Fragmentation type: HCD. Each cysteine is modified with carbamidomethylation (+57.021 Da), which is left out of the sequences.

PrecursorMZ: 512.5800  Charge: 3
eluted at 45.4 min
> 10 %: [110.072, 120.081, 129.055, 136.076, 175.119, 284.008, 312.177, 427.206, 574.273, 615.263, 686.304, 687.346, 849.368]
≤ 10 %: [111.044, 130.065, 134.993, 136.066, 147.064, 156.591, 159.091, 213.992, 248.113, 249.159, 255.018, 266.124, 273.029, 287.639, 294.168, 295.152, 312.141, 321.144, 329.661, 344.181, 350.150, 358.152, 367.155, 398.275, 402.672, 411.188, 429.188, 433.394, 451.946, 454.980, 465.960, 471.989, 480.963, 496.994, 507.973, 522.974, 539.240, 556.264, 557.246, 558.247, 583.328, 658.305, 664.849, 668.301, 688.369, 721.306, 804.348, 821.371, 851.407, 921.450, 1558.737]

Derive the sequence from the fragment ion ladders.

Neutral precursor mass: 1534.718 Da, from m/z 512.5800 at charge 3+.

y ions: C-terminus first, starting mass water plus a proton (19.018):
y1 175.119: +156.101 = R
y2 312.177: +137.058 = H
y3 427.206: +115.029 = D
y4 574.273: +147.067 = F
y(n) 921.450: +347.177 = a stretch that the mass alone does not identify
MH+ minus the last y ion: 614.28 = a stretch that the mass alone does not identify

Reading from the N-terminal end, the b series starts at a proton (1.007):
b(n) 266.124: +265.117 = tentatively H + Q, order unknown
b(n) 429.188: +163.064 = Y
b(n) 615.263: +186.075 = W
b(n) 686.304: +71.041 = A
b(n) 849.368: +163.064 = Y

The complement of y 574.273 lies 113.09 from b 849.368: L/I

These singly charged ions give only part of the sequence: <265.117>YWAYLFDHR. Any L could be I.

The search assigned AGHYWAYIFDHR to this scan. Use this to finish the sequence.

AGH weighs 265.117, for the gap of 265.117.
Calculated mass 1534.711 Da; observed 1534.718 Da.

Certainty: 99%
Annotation: {"y2": 312.177, "y4": 574.273, "imm(Y)": 136.076, "b6": 686.304, "b7": 849.368, "y1": 175.119, "imm(F)": 120.081, "imm(H)": 110.072, "y3": 427.206, "b5": 615.263, "b3": 266.124, "y4++": 287.639, "b4": 429.188, "y7": 921.450, "a7": 821.371, "y2-H2O": 294.168, "y5++": 344.181, "internal HYWA": 558.247, "y4-NH3": 557.246, "a6": 658.305, "y2-NH3": 295.152, "internal GHY": 358.152, "internal YW": 350.150, "b6-H2O": 668.301, "y2++": 156.591, "imm(W)": 159.091, "y4-H2O": 556.264, "b3-H2O": 248.113}